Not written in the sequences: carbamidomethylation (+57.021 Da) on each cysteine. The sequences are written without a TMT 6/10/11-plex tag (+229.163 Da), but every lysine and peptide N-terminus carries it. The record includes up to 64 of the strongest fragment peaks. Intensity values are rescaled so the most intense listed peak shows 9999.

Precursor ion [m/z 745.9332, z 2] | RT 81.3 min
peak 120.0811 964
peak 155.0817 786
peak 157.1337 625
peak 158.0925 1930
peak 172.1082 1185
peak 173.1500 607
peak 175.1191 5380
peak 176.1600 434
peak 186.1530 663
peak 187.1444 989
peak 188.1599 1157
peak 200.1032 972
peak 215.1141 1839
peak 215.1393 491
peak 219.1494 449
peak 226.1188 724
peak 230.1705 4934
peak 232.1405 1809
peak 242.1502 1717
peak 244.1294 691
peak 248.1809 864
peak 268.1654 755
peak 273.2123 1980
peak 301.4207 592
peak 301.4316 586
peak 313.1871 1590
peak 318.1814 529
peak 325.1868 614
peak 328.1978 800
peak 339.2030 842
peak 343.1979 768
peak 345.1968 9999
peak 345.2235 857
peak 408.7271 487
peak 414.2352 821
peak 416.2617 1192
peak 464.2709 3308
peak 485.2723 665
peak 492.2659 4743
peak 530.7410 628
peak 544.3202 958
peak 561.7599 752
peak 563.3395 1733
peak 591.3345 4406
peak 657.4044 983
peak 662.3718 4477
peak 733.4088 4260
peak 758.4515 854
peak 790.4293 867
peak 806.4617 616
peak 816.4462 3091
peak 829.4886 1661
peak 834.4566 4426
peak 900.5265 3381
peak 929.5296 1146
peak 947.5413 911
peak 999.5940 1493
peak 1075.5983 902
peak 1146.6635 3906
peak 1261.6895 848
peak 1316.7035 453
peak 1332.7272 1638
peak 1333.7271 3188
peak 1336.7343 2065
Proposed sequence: DFVAATIQAIGR
Posterior probability: 0.99
Modified residues: only the fixed ones | Precursor error: +4.2 ppm | Cleavages seen: 11 of 11 | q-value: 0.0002 | Protein: AP-3 complex subunit beta-2 (Ap3b2, Q9JME5) | Taxon: Mus musculus | Observed mass: 1489.852 Da | Stretches of unproven order: none
Matched peaks: [(120.0811, "Imm-F"), (158.0925, "y1-NH3"), (172.1082, "int QA-CO"), (175.1191, "y1"), (187.1444, "int TI-CO"), (200.1032, "int QA"), (215.1141, "y2-NH3"), (215.1393, "int TI"), (226.1188, "int AAT-H2O"), (230.1705, "tag ion"), (232.1405, "y2"), (242.1502, "int IQ"), (244.1294, "int AAT"), (313.1871, "int IQA"), (318.1814, "int FVA"), (325.1868, "int TIQ-H2O"), (328.1978, "y3-NH3"), (343.1979, "int TIQ"), (345.1968, "b1"), (345.2235, "y3"), (414.2352, "int ATIQ"), (416.2617, "y4"), (464.2709, "a2"), (492.2659, "b2"), (544.3202, "y5"), (563.3395, "a3"), (591.3345, "b3"), (657.4044, "y6"), (662.3718, "b4"), (733.4088, "b5"), (758.4515, "y7"), (806.4617, "a6"), (816.4462, "b6-H2O"), (829.4886, "y8"), (834.4566, "b6"), (900.5265, "y9"), (929.5296, "b7-H2O"), (947.5413, "b7"), (999.5940, "y10"), (1075.5983, "b8"), (1146.6635, "y11")]

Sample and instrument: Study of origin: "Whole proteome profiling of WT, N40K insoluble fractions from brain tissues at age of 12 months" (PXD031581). Species of origin: Mus musculus. The sample: run type: fraction series; material: hippocampus; time: 12 months of age; extract: RIPA-insoluble fraction (8 M urea, 2% SDS); tmt mix: wild type and N40K transgenic; fraction: 36. The protein sample was treated with trypsin for digestion. Which instrument and fragmentation? Q Exactive HF and HCD.